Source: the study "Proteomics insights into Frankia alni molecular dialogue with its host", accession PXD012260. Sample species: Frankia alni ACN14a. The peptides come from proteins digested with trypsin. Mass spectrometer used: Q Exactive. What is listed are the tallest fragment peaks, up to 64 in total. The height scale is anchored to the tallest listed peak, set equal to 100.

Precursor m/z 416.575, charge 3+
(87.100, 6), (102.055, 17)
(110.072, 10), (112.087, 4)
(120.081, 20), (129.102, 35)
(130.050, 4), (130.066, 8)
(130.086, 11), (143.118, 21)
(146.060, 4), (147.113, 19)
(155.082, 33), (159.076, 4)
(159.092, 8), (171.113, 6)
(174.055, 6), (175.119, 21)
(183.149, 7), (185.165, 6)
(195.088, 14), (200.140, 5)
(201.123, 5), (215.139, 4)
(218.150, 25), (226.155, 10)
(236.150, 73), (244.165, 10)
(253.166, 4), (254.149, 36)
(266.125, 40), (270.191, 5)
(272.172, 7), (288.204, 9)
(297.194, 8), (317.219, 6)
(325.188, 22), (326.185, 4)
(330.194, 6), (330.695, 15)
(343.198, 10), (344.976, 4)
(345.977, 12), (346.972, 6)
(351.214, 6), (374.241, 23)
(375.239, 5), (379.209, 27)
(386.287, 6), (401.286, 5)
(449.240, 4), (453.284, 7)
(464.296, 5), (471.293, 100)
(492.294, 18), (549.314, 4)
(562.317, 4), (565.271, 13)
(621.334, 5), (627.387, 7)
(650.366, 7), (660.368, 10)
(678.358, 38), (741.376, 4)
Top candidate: GHALLEGVPGVAK (0.99)
Elemental formula: C56H94N16O16 | Matched intensity: 69% | Backbone bonds with an ion: 11 of 12 | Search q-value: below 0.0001 | Source protein: Regulatory protein (FRAAL1298, Q0RR63) | Protein's organism: Frankia alni
Peak labels:
y5	471.293
y5^2	236.150
b3	266.125
b7	678.358
internal-GVP	254.149
y1-18	129.102
internal-PG	155.082
b4	379.209
y2	218.150
y4	374.241
internal-PGVA	325.188
internal-VA-28	143.118
y1	147.113
b5	492.294
immonium E	102.055
b2	195.088
y1-17	130.086
immonium H	110.072
a7	650.366
y7	627.387
internal-VA	171.113
y3	317.219
a4	351.214
b6	621.334
y2-18	200.140
a5	464.296
y2-17	201.123